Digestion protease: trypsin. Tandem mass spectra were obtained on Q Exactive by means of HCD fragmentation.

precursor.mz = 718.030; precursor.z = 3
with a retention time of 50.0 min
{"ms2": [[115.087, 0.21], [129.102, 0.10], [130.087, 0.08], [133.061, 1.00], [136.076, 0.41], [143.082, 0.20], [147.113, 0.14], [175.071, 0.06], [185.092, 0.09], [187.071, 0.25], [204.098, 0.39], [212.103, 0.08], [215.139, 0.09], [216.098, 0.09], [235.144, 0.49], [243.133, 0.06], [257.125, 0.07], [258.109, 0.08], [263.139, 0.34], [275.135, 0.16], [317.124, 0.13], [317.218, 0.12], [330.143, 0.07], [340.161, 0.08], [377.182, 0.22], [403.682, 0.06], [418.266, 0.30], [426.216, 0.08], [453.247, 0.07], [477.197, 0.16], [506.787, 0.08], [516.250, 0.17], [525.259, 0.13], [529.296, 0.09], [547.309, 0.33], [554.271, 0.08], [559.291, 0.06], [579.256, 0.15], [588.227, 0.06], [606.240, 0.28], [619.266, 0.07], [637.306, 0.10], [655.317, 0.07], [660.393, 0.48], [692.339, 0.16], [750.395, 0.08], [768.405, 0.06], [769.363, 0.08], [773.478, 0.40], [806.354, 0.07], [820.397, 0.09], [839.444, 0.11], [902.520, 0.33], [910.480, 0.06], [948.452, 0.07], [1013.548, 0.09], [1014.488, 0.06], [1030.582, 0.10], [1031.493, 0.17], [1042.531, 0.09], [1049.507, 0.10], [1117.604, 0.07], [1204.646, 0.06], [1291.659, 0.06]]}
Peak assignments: 147.11 is y1, 317.22 is y3, 418.27 is y4, 547.31 is y5, 660.39 is y6, 773.48 is y7, 902.52 is y8, 1030.58 is y9, 1117.60 is y10, 1204.65 is y11, 143.08 is b2, 129.10 is y1-18, 130.09 is y1-17, 529.30 is y5-18, 1013.55 is y9-17, 506.79 is y9-18^2, 948.45 is y17-17^2, 115.09 is a2, 477.20 is internal-PSYE, 606.24 is internal-PSYEE, 136.08 is imm. Y
Leading candidate: AAPSYEELSSSQELLETGIK
Est. probability: 0.99
PTMs: none | Share of listed intensity explained: 40% | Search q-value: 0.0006 | Precursor neutral mass: 2151.068 Da | Order not fixed by the main ion series: P3-S9, G18-I19